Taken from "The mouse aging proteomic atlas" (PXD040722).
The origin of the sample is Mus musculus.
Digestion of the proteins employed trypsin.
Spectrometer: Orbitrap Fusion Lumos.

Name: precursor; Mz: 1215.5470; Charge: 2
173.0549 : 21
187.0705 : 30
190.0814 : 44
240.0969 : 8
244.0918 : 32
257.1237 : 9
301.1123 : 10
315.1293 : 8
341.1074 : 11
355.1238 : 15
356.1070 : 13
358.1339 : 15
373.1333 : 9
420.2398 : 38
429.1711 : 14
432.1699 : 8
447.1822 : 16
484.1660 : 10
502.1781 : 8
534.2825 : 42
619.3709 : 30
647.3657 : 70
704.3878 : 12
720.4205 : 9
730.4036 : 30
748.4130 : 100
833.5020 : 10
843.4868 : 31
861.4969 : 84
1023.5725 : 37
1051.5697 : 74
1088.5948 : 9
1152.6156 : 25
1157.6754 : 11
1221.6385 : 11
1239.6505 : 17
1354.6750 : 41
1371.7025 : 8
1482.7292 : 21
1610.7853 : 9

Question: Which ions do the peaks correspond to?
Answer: 748.4130: b4, 861.4969: b5, 1051.5697: b6, 647.3657: b3, 190.0814: y2, 534.2825: b2, 1354.6750: b9, 420.2398: b1, 1023.5725: a6, 244.0918: internal DQ, 843.4868: b5-H2O, 619.3709: a3, 730.4036: b4-H2O, 187.0705: internal GE, 1152.6156: b7, 1482.7292: b10, 173.0549: y2-NH3, 1239.6505: b8, 447.1822: y5, 355.1238: internal QDE-H2O, 358.1339: y4-H2O, 429.1711: y5-H2O, 1221.6385: b8-H2O, 301.1123: y3-H2O, 833.5020: a5, 720.4205: a4, 1610.7853: b11, 257.1237: internal QQ, 373.1333: internal QDE, 315.1293: internal AGEG, 502.1781: internal QDEE, 432.1699: internal TSDQ

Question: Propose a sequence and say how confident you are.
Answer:
  (tmtpro)-DNLTLW(kyn)TSDQQDEEAGEGN | 0.90